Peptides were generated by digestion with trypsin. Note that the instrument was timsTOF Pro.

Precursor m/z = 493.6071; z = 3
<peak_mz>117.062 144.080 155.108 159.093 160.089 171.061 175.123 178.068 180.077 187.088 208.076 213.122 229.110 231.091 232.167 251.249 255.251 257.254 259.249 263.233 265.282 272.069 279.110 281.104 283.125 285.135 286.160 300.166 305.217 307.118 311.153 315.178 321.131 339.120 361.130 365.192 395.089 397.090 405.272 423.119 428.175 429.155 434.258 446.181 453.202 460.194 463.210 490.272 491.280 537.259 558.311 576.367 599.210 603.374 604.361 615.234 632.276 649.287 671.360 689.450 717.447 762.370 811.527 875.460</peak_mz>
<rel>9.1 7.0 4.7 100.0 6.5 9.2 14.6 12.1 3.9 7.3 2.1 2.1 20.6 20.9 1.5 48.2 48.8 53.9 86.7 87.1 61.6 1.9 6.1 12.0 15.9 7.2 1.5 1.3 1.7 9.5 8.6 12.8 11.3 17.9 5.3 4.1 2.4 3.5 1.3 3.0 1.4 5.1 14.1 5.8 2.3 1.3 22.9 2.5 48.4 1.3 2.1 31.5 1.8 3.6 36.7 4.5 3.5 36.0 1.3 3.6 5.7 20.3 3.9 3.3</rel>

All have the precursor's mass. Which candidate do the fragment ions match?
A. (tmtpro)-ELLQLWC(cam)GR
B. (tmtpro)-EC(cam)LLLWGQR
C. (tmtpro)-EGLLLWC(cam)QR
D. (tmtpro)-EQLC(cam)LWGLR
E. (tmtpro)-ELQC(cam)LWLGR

C - (tmtpro)-EGLLLWC(cam)QR. The b and y ions that match come to 1 for A, 1 for B, 8 for C, 1 for D and 1 for E.

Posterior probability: 99%
Peaks accounted for:
- 159.093: imm W
- 305.217: cleaved tag
- 434.258: b1
- 446.181: y3-NH3
- 463.210: y3
- 491.280: b2
- 576.367: a3
- 604.361: b3
- 649.287: y4
- 689.450: a4
- 717.447: b4
- 762.370: y5
- 875.460: y6